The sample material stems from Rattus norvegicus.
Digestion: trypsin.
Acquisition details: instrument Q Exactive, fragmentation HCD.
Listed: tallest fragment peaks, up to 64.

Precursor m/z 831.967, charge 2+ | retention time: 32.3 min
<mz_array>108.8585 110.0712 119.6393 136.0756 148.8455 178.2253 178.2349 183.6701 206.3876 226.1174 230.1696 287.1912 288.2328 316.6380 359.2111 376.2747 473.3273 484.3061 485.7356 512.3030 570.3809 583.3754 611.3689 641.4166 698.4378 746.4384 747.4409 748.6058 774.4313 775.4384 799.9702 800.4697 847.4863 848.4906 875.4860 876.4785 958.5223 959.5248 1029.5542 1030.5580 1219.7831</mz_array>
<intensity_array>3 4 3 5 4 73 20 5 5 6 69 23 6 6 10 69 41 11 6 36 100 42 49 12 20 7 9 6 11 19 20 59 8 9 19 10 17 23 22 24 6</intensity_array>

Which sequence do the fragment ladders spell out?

The 2+ precursor ion, m/z 831.967, has neutral mass 1661.919 Da.

y series, read from the C-terminus, starting from water plus a proton (19.018):
y1 376.2747: +357.2569 = K(+229.16)
y2 473.3273: +97.0526 = P
y3 570.3809: +97.0536 = P
y4 641.4166: +71.0357 = A
Interval from the last y ion to the full peptide (MH+): 1021.51 = a gap (residues unknown)

In the b series, reading runs from the N-terminus and begins at a proton (1.007):
b1 287.1912: +286.1839 = G with the terminal +229.16
b3 512.3030: +225.1118 = a gap that fits P + Q (order open)
b4 611.3689: +99.0659 = V
b5 774.4313: +163.0624 = Y
b6 875.4860: +101.0547 = T

Across the two ladders, b 875.4860 to the complement of y 641.4166: 147.03 = M(+15.99)

These singly charged ions give only part of the sequence: (+229.16)-G{225.1118}VYTM(+15.99)APPK(+229.16).

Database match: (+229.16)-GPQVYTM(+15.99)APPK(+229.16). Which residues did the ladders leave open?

225.1118: PQ, 225.111 by calculation
The peptide's calculated mass is 1661.922 Da.

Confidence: very high
Peak labels:
ion	m/z
y3	570.38
tag ion	230.17
y1	376.27
b4	611.37
a4	583.38
y2	473.33
b3	512.30
b8-CH4SO iso1	1030.56
b1	287.19
b8-CH4SO	1029.55
precursor-CH4SO^2+	799.97
b6	875.49
b7-CH4SO	958.52
y4	641.42
b5	774.43
a3	484.31
a6	847.49
a5	746.44
internal-PQ	226.12
imm. Y	136.08